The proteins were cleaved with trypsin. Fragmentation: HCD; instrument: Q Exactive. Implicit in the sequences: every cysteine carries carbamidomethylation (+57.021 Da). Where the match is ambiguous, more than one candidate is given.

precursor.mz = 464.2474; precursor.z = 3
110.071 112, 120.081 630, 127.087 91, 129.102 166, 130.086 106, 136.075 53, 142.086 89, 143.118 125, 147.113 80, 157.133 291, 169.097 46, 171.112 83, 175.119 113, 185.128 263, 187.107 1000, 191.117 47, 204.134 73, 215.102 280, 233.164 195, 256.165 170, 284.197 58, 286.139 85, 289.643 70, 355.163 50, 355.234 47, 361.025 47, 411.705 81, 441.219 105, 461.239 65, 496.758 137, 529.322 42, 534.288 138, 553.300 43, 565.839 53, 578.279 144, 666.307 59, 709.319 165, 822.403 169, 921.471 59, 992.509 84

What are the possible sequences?
  DVAIAVLMHHER, 99%

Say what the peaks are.
175.119,y1 +R
441.219,y3 +HE
578.279,y4 +H
289.643,y4++
709.319,y5 +M
355.163,y5++
822.403,y6 +L
411.705,y6++
921.471,y7 +V
461.239,y7++
992.509,y8 +A
496.758,y8++
553.300,y9++ +I
215.102,b2 +DV
286.139,b3 +A
187.107,a2
143.118,VA-CO internal
157.133,AI-CO internal
171.112,VA internal
185.128,AI internal
256.165,AIA internal
284.197,VAI internal
355.234,VAIA internal
110.071,imm H

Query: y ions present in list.
y1, y3, y4, y5, y6, y7, y8 and y9.

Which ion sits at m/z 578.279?
The ion at m/z 578.279 is y4, corresponding to the last 4 residues (HHER), charge 1+.

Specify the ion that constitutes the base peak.
The peak at m/z 187.107 is the ion a2, which here means the first 2 residues (DV), charge 1+, minus CO.

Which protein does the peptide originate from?
Metal dependent phosphohydrolase (Cthe_0898, A3DDV3, Acetivibrio thermocellus), residues 211 to 222.